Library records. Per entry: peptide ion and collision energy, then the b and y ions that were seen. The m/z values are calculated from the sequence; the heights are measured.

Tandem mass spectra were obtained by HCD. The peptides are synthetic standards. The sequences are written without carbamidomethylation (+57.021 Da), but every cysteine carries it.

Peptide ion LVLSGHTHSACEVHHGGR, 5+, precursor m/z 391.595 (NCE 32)
175.1190 33 y1
213.1598 17 b2
213.6140 35 y4++
232.1404 7 y2
289.1619 52 y3
331.6777 16 y6++
396.1990 7 y7++
426.2208 100 y4
476.2143 13 y8++
495.5569 6 y13+++
511.7329 6 y9++
543.5747 20 y15+++
555.2489 18 y10++
563.2797 58 y5
581.2693 7 y16+++
623.7783 33 y11++
662.3481 18 y6
674.3022 23 y12++
791.3907 10 y7
951.4214 12 y8
1022.4585 11 y9
1109.4905 17 y10

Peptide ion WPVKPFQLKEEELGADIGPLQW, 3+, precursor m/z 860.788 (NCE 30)
205.0972 49 y1
284.1393 19 b2
333.1557 48 y2
383.2078 46 b3
446.2398 3 y3
511.3027 28 b4
543.2925 23 y4
600.3140 22 y5
608.3555 2 b5
627.3557 4 b10++
691.8770 6 b11++
713.3981 7 y6
755.4239 7 b6
756.3983 14 b12++
812.9403 16 b13++
841.4510 25 b14++
876.9696 22 b15++
883.4825 11 b7
899.4622 3 y8
934.4831 100 b16++
991.0251 20 b17++
996.5665 22 b8
1019.5358 64 b18++
1068.0623 8 b19++
1069.5676 4 y10
1124.6042 14 b20++
1188.6335 5 b21++
1253.7041 5 b10
1382.7467 4 b11
1511.7893 5 b12
1624.8734 2 b13
1867.9589 3 b16

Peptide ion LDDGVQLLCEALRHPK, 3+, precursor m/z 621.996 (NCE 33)
147.1128 27 y1
191.1159 6 y3++
229.1183 49 b2
244.1656 63 y2
269.1664 4 y4++
344.1452 11 b3
401.1667 8 b4
505.7636 11 y8++
537.3256 5 y4
562.3057 12 y9++
618.8477 21 y10++
682.8770 66 y11++
721.4468 7 y6
732.4112 20 y12++
741.3777 14 b7
760.9219 36 y13++
818.4354 100 y14++
850.4894 7 y7
875.9489 88 y15++
1010.5200 16 y8
1123.6041 10 y9

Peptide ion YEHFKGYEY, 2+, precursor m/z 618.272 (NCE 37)
182.0812 83 y1
293.1132 92 b2
311.1237 5 y2
381.6821 9 b6++
430.1721 100 b3
463.2138 6 b7++
472.2191 17 y7++
474.1871 1 y3
527.7350 2 b8++
536.7404 1 y8++
577.2405 18 b4
659.3035 26 y5
705.3355 4 b5
762.3569 27 b6
806.3719 13 y6
925.4203 6 b7
943.4308 8 y7
1054.4629 2 b8
1072.4734 1 y8